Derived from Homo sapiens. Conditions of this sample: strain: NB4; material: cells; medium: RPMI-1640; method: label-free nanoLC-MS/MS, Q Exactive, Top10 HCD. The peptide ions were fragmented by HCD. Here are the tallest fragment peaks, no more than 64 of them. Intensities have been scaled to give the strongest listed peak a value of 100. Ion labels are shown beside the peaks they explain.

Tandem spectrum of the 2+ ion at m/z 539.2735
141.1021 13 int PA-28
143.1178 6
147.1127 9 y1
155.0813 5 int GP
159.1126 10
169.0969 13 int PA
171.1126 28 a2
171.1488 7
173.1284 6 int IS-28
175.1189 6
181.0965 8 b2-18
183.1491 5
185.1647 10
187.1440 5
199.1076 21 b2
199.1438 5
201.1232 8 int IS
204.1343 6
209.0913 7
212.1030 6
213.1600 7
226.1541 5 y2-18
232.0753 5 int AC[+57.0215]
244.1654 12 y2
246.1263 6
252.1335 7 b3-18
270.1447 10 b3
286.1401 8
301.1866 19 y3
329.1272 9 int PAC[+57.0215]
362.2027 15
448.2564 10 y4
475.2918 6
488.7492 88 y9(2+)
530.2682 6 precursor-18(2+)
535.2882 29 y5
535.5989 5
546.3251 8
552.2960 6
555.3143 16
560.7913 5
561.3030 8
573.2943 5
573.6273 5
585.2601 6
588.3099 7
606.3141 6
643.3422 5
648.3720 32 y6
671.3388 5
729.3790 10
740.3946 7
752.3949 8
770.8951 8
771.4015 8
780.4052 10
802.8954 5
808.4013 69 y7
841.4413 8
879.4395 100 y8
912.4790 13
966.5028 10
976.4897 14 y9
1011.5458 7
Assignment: TPAC[+57.0215]ISFGPK
Conf.: 0.99
PTMs: carbamidomethylation on C4
Monoisotopic mass: 1076.5325 Da
Backbone bonds with an ion: 9 of 9
Source protein: Heat shock 70 kDa protein 4 (HSPA4, P34932)
Protein's organism: Homo sapiens